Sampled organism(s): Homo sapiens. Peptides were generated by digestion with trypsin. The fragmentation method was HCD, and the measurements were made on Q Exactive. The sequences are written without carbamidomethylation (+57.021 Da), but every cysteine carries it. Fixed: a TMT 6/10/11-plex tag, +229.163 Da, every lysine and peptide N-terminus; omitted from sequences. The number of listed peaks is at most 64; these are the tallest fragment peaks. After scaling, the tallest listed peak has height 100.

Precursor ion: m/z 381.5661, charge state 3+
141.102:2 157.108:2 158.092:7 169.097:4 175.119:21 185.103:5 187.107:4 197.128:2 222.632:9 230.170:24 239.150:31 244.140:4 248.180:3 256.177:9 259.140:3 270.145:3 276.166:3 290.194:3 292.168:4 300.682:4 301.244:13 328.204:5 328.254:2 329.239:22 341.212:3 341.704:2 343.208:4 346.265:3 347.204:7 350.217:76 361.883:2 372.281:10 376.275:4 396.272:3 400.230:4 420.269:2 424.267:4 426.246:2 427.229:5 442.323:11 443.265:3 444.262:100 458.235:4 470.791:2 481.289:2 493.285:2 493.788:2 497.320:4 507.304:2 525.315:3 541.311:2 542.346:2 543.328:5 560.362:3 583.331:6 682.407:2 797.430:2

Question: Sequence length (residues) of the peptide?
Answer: Length: 8 residues.

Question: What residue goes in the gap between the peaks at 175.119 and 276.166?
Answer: Difference 101.047, in line with threonine (T) (residue mass 101.048).

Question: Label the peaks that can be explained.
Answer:
y1 +R 175.119
y2 +T 276.166
y3 +A 347.204
y4++ +P 222.632
y5++ +R 300.682
b1 +V 329.239
b2 +D 444.262
b3 +V 543.328
y1-H2O 157.108
y1-NH3 158.092
y2-NH3 259.140
y4-H2O 426.246
y4-NH3 427.229
y5-NH3 583.331
y5-NH3++ 292.168
y7-NH3 797.430
b4-NH3 682.407
b4-H2O++ 341.212
b4-NH3++ 341.704
a1 301.244
int. PA-CO 141.102
int. PA 169.097
int. VR 256.177
int. PAT 270.145
int. VRPA 424.267
intact tag 230.170

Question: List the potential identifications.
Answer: VDVRPATR
Posterior probability: 99%

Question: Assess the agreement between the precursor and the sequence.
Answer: The calculated m/z equals 381.5663; accordingly, the error equals -0.5 ppm.

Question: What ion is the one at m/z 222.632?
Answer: The peak at m/z 222.632 belongs to y4++, i.e. the last 4 residues (PATR), charge 2+.

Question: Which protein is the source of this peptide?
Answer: Cleavage and polyadenylation specificity factor subunit 7 (CPSF7, Q8N684), residues 155 to 162.

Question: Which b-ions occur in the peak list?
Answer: b1, b2 and b3.